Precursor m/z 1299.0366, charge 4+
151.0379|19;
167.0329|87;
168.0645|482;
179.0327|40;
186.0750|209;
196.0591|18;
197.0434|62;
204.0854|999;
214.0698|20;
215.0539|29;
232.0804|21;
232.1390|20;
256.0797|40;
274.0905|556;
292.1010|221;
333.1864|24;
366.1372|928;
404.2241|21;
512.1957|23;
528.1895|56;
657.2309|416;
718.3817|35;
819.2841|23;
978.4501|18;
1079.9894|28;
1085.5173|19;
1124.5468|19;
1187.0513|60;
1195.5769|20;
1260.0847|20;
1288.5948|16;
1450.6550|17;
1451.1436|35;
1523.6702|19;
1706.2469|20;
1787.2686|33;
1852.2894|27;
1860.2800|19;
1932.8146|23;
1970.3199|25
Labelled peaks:
168.0645,HexNAc-2H2O
186.0750,HexNAc-H2O
204.0854,HexNAc
232.1390,y2
274.0905,NeuAc-H2O
292.1010,NeuAc
333.1864,y3
366.1372,HexHexNAc
404.2241,y4
528.1895,Hex2HexNAc
657.2309,HexHexNAcNeuAc
718.3817,y7
978.4501,y18^2+
1085.5173,Y0^2+
1124.5468,y10
1187.0513,Y1^2+
1195.5769,y11
1288.5948,Y2^2+
1450.6550,Y4^2+
Best hit: ITPNNNGTYAC[Carbamidomethyl]FVSNLATGR plus an N-glycan near 3023 Da; its composition is open - 0.90
Observed mass: 5192.117 Da

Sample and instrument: Protein digestion was performed with trypsin. Ion dissociation was performed by HCD.